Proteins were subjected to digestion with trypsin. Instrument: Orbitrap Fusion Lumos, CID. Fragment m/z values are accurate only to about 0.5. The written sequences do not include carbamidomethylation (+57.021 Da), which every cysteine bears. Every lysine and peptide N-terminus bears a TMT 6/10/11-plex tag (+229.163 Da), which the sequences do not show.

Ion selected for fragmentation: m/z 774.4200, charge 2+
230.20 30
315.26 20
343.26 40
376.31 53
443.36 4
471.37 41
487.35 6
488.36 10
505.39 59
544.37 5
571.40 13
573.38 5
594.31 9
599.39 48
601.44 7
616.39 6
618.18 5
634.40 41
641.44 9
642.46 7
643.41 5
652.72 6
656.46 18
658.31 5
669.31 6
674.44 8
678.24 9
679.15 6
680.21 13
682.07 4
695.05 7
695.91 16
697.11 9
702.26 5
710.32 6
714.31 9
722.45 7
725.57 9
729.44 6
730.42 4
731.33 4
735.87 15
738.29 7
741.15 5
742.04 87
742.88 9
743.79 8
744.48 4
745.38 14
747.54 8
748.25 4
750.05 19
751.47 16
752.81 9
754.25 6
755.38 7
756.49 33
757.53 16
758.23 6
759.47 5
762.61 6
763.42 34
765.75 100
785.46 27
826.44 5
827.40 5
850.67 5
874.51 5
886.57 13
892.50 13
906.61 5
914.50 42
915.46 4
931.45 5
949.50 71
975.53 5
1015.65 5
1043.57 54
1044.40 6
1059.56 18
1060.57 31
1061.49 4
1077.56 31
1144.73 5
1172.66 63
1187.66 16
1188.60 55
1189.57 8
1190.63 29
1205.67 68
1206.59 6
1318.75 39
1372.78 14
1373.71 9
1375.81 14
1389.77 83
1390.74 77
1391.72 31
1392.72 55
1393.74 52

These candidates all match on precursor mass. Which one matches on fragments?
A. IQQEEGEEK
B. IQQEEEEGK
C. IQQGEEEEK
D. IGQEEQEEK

C, which is IQQGEEEEK. Per candidate, the matched b and y ions number 12 for A, 8 for B, 16 for C and 9 for D.

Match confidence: 0.99
Peak labels: 315.26 = a1 | 343.26 = b1 | 376.31 = y1 | 443.36 = a2 | 471.37 = b2 | 487.35 = y2-18 | 488.36 = y2-17 | 505.39 = y2 | 571.40 = a3 | 594.31 = y8-18^2 | 599.39 = b3 | 616.39 = y3-18 | 634.40 = y3 | 656.46 = b4 | 745.38 = y4-18 | 763.42 = y4 | 765.75 = parent-18^2 | 785.46 = b5 | 874.51 = y5-18 | 886.57 = a6 | 892.50 = y5 | 914.50 = b6 | 915.46 = b6 13C | 931.45 = y6-18 | 949.50 = y6 | 1015.65 = a7 | 1043.57 = b7 | 1044.40 = b7 13C | 1059.56 = y7-18 | 1077.56 = y7 | 1172.66 = b8 | 1187.66 = y8-18 | 1205.67 = y8 | 1206.59 = y8 13C